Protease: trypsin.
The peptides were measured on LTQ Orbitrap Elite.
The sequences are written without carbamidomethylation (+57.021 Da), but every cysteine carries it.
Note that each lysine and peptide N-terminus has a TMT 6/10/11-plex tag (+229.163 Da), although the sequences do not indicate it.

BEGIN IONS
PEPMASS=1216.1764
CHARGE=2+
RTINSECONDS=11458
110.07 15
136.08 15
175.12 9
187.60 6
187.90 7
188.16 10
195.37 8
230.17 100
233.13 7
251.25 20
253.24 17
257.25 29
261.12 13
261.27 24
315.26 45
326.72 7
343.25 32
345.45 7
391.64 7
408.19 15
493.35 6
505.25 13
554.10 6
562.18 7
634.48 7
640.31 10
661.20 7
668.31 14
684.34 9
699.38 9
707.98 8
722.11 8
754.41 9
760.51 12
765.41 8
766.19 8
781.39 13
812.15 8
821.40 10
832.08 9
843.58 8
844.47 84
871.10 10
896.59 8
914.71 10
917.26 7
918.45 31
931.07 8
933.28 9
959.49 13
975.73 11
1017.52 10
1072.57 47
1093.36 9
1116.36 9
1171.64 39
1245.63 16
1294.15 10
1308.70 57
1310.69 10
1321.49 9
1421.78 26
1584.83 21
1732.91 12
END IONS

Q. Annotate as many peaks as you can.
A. [(175.12, "y1 +R"), (844.47, "y7"), (959.49, "y8 +D"), (1072.57, "y9 +L"), (1171.64, "y10 +V"), (1308.70, "y11 +H"), (1421.78, "y12 +L"), (1584.83, "y13 +Y"), (343.25, "b1 +I"), (699.38, "y6-17"), (315.26, "a1"), (408.19, "internal PYF"), (505.25, "internal PPYF"), (668.31, "internal PPYFY"), (684.34, "internal PYFYL"), (781.39, "internal PPYFYL"), (821.40, "internal PYFYLH"), (110.07, "immonium H"), (136.08, "immonium Y"), (230.17, "cleaved tag")]

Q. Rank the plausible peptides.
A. IPPYFYLHVLDQNLNVTR 0.99

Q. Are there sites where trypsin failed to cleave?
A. No.

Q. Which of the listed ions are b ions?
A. b1.